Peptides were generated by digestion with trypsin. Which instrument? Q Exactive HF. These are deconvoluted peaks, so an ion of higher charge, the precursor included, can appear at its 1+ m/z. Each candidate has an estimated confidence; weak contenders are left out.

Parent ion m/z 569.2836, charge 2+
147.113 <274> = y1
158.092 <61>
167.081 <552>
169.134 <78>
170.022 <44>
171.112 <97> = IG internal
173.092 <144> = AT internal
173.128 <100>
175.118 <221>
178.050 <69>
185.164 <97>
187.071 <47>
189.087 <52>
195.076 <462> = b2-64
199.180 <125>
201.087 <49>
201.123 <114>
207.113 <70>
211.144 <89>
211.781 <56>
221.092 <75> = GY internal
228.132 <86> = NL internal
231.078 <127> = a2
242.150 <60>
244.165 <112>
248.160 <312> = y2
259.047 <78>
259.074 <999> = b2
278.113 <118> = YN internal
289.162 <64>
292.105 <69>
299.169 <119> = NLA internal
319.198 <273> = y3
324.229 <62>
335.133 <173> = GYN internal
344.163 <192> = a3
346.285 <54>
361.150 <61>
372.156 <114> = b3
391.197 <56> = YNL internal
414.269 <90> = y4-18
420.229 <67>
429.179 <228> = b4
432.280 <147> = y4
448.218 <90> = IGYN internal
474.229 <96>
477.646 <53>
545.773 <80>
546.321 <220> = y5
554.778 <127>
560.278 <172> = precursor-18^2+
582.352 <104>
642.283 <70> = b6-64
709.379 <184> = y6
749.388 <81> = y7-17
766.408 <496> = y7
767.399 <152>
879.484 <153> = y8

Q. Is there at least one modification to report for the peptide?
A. Yes. What should be reported: cyclisation to pyroglutamate on the N-terminus and oxidation on M2.

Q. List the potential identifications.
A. [Gln->pyro-Glu]-QM[Oxidation]IGYNLATK
ID confidence: almost certain, 99%

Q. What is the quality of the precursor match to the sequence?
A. The theoretical value, m/z 569.2841, yields a relative error of -0.8 ppm.

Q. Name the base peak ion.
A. Identity of m/z 259.074: b2 - the first 2 residues (QM), charge 1+.

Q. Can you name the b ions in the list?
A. b2, b3 and b4.

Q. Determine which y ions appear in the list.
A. y1, y2, y3, y4, y5, y6, y7 and y8.